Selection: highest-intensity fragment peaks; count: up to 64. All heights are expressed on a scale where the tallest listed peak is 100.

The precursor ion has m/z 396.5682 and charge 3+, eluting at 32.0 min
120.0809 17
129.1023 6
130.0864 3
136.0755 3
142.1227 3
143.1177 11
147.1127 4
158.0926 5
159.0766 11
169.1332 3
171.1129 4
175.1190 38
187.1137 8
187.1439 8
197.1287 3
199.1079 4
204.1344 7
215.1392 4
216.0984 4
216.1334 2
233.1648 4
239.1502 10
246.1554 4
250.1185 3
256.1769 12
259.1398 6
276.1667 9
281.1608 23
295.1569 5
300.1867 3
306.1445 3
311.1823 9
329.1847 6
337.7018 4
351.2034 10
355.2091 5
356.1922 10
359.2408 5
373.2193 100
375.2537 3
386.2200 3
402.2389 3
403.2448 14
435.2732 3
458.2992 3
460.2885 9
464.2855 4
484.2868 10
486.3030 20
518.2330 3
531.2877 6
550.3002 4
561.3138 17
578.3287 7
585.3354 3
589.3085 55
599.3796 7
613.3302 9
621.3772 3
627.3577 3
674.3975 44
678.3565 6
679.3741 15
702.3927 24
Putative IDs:
1) VRFE(+57.02)ILPTR: probable
Elemental formula: C54H90N16O14 | Precursor mass error: +0.4 ppm | Matched intensity: 63% | Protein match: protein-glutamine gamma-glutamyltransferase (TGM3, F6YMM5) | Protein positions: 658-666 | Taxon: Equus caballus
Fragment assignments: b2-NH3^2+ = 120.0809, y1-NH3 = 158.0926, PT-CO internal = 171.1129, y1 = 175.1190, y3^2+ = 187.1137, PT internal = 199.1079, b2-NH3 = 239.1502, b2 = 256.1769, y2-NH3 = 259.1398, y2 = 276.1667, b4^2+ = 295.1569, y3-H2O = 355.2091, y3-NH3 = 356.1922, y3 = 373.2193, a3 = 375.2537, b3-NH3 = 386.2200, b3 = 403.2448, y4 = 486.3030, a4 = 561.3138, b4 = 589.3085, a5 = 674.3975, b5 = 702.3927

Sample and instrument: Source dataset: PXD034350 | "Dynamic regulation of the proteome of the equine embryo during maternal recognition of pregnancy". Biological source: Equus caballus. Embryo samples concentrated on 10K Amicon filters, short SDS-PAGE, in-gel reduction, alkylation, LysC and trypsin digestion; nano-LC on a 50 cm C18 EasySpray column coupled to a Q Exactive HF-X, data-dependent acquisition, MaxQuant analysis. Conditions of this sample: material: embryo (conceptus). Proteins were digested with trypsin. Fragmented using HCD.